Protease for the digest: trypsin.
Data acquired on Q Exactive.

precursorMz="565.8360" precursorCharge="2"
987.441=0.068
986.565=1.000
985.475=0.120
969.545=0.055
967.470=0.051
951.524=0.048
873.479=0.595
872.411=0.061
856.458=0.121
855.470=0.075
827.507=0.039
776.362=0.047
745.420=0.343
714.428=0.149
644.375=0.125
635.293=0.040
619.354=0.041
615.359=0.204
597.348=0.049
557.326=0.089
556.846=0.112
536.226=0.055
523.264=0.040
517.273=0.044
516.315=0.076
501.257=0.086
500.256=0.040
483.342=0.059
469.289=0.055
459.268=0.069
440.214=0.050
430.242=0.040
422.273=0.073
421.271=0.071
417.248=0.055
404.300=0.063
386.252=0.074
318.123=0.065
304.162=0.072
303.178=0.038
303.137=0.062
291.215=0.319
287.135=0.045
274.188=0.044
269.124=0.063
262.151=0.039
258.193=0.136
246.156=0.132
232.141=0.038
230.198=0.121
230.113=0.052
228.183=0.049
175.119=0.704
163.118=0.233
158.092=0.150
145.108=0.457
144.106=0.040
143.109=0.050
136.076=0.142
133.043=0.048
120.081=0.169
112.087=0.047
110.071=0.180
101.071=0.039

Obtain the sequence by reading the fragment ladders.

The neutral mass calculated from the precursor m/z 565.8360 and charge 2+ is 1129.657 Da.

y series, C-terminal residue first, counted from water plus a proton (19.018):
y1 175.119: +156.101 = R
y2 304.162: +129.043 = E
y3 417.248: +113.086 = L/I
y4 516.315: +99.067 = V
y5 644.375: +128.060 = Q
y6 745.420: +101.045 = T
y7 873.479: +128.059 = Q
End of the y ladder to MH+: 257.19 = L/I with the terminal +144.10

b series read N-terminus first; origin at a proton (1.007):
b1 258.193: +257.186 = L/I with the terminal +144.10
b2 386.252: +128.059 = Q
b4 615.359: +229.107 = possibly Q + T (order not shown)
b5 714.428: +99.069 = V
b6 827.507: +113.079 = L/I
Final b -> MH+ less water: 285.15 = possibly E + R, or V + W (order not shown)

(itraq4)-LQTQVLER matches; calculated mass 1129.658 Da. These steps cannot tell L from I.

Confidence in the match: confident, 99%
Peak annotations:
101.07 → Imm-Q
112.09 → Imm-R-NH3
145.11 → whole tag
158.09 → y1-NH3+
175.12 → y1+
230.11 → internal QT
230.20 → a1+
258.19 → b1+
287.14 → y2-NH3+
304.16 → y2+
386.25 → b2+
417.25 → y3+
469.29 → b3-H2O+
516.32 → y4+
557.33 → prec-NH3++
597.35 → b4-H2O+
615.36 → b4+
644.38 → y5+
714.43 → b5+
745.42 → y6+
827.51 → b6+
855.47 → y7-H2O+
856.46 → y7-NH3+
873.48 → y7+